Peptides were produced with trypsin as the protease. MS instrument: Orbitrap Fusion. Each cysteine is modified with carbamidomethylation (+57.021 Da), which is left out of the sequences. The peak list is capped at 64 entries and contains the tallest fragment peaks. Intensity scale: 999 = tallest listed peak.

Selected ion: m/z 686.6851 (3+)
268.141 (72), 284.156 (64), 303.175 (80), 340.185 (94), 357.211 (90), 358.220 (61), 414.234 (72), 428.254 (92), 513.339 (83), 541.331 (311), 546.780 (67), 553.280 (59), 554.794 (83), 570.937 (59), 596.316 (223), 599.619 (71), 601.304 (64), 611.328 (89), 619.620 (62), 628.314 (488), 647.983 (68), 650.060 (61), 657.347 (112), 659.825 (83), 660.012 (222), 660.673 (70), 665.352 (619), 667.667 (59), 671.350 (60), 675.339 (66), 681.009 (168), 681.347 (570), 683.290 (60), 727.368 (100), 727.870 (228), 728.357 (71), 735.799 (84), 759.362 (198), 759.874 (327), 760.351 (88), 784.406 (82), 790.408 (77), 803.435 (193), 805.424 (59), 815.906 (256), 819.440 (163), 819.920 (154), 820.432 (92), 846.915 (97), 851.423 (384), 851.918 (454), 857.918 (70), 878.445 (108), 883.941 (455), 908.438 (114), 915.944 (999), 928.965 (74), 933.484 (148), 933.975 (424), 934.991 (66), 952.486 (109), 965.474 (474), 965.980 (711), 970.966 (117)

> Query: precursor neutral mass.
Multiplying (m/z − 1.00728) by 3 gives a neutral mass of 2057.033 Da.

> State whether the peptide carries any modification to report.
Yes, the peptide bears oxidation on M8.

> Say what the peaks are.
303.175 y2, 952.486 y7, 554.794 y8++, 628.314 y9++, 759.362 y11++, 815.906 y12++, 851.423 y13++, 915.944 y14++, 965.474 y15++, 357.211 b3, 428.254 b4, 541.331 b5, 803.435 b7, 878.445 b14++, 675.339 y5-NH3, 596.316 y9-CH4SO++, 883.941 y14-CH4SO++, 340.185 b3-NH3, 933.484 b15-H2O++, 933.975 b15-NH3++, 513.339 a5, 665.352 precursor-CH4SO+++, 681.009 precursor-NH3+++, 851.918 y13++ isotope, 965.980 y15++ isotope

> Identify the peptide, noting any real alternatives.
KVEAIFDM[Oxidation]RPYFIEQR
Match confidence: 99%

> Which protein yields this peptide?
S-adenosylmethionine synthase (metK, A0AAC9GIJ6, Flavobacterium anhuiense), residues 341 to 356.

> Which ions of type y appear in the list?
y2, y7, y8, y9, y11, y12, y13, y14 and y15.